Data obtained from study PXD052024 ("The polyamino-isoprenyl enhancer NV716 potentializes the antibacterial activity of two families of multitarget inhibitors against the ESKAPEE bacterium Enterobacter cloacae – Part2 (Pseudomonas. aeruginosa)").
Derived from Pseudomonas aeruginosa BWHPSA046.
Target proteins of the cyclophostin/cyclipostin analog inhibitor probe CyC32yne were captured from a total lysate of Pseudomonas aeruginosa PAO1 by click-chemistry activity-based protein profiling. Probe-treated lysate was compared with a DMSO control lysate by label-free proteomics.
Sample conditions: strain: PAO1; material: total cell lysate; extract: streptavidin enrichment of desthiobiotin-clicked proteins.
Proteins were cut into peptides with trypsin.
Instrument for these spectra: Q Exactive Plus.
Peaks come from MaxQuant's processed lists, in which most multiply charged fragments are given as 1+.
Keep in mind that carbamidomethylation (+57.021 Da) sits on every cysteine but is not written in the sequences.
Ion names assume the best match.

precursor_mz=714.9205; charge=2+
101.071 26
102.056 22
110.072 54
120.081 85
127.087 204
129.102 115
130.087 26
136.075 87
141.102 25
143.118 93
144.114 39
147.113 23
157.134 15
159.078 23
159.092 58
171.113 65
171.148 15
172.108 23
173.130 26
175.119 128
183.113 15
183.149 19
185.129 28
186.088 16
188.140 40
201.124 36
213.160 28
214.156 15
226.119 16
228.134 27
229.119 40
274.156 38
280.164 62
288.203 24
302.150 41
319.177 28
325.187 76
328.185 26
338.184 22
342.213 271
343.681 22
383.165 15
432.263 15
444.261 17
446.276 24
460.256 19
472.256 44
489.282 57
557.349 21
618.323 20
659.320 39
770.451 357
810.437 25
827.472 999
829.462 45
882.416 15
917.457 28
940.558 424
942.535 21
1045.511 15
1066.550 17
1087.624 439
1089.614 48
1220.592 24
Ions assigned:
y1 +R: 175.119
y2 +I: 288.203
y7: 770.451
y8 +G: 827.472
y9 +I: 940.558
y10 +F: 1087.624
b2 +GI: 171.113
b3 +K[+43.0058]: 342.213
b4 +F: 489.282
b3-NH3: 325.187
b4-NH3: 472.256
a2: 143.118
int. SA: 159.078
int. VI: 213.160
int. QV: 228.134
int. K[+43.0058]F: 319.177
int. IK[+43.0058]F: 432.263
Q immonium: 101.071
F immonium: 120.081
Leading candidate: GIK[+43.0058]FIGPSAQVIR - high
Calculated monoisotopic mass: 1427.8249 Da
Explained intensity: 67%
Observed mass: 1427.826 Da
Stretches of unproven order: G1-I2, P7-V11